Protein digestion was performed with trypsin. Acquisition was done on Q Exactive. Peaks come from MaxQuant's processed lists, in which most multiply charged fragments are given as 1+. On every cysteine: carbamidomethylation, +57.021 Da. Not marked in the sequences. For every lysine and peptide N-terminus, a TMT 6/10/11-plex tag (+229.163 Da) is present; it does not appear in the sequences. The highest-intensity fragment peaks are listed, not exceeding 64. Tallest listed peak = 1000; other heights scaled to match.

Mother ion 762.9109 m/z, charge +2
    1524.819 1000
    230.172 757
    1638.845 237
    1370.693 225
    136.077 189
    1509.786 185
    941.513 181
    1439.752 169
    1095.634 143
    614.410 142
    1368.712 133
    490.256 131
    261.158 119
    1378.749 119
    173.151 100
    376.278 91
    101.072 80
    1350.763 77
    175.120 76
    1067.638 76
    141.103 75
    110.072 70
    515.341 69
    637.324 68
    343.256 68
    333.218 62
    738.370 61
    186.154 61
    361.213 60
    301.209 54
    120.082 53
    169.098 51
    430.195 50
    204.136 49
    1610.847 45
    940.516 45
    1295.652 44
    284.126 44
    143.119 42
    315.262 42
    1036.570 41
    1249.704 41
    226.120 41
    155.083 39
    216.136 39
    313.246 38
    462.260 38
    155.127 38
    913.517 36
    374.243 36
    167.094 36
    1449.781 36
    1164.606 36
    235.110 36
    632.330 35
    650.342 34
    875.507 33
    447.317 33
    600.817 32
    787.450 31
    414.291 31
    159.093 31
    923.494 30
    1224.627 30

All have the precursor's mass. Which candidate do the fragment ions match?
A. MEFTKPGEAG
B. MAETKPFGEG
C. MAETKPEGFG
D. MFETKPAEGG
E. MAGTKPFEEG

A, sequence MEFTKPGEAG.

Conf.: 99%
Annotated peaks: precursor at 1524.819, whole tag at 230.172, b(5) at 1095.634, b(2) at 490.256, b(8) at 1378.749, a(5) at 1067.638, b(3) at 637.324, a(1) at 333.218, b(4) at 738.370, b(1) at 361.213, immonium F at 120.082, y(5) at 430.195, b(7) at 1249.704, a(2) at 462.260, b(9) at 1449.781, y(9) at 1164.606, y(6) at 787.450